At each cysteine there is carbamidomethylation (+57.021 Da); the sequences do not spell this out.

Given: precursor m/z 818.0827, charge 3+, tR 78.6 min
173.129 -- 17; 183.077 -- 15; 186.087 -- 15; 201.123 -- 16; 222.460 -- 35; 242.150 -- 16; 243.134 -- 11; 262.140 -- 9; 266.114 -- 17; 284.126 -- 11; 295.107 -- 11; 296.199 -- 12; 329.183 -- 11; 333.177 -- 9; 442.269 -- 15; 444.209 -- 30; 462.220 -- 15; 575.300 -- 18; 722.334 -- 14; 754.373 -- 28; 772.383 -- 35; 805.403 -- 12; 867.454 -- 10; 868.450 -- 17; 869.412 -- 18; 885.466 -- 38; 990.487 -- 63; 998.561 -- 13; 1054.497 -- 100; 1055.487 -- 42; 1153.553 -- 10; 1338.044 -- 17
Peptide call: ISLQSDQLLEATVGQFM[Oxidation]IEADK (prob. 0.99)
Modifications: oxidation on M17
Chemical formula: C106H174N26O38S
Mass error: +2.4 ppm
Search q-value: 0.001
Protein: Cyclic di-AMP receptor B (darB, O31698)
Protein positions: 2-23
Precursor neutral mass: 2451.226 Da
Matched peaks: 262.140 y2 +DK, 333.177 y3 +A, 462.220 y4 +E, 575.300 y5 +I, 722.334 y6 +M[Oxidation], 869.412 y7 +F, 1054.497 y9 +GQ, 1153.553 y10 +V, 201.123 b2 +IS, 442.269 b4 +LQ, 772.383 b7 +SDQ, 885.466 b8 +L, 998.561 b9 +L, 444.209 y4-H2O, 990.487 y9-CH4SO, 296.199 b3-H2O, 754.373 b7-H2O, 867.454 b8-H2O, 868.450 b8-NH3, 173.129 a2, 186.087 internal GQ, 242.150 internal LQ, 243.134 internal LE, 329.183 internal SLQ

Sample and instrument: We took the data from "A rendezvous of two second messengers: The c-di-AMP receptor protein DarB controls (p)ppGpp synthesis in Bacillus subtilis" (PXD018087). The sample analysed here came from Bacillus subtilis subsp. subtilis str. 168. Sample conditions: strain: 168; material: affinity pull-down eluate; extract: SDS-PAGE gel band, in-gel trypsin digest. Proteolytic enzyme: trypsin. Fragment ions were generated by HCD.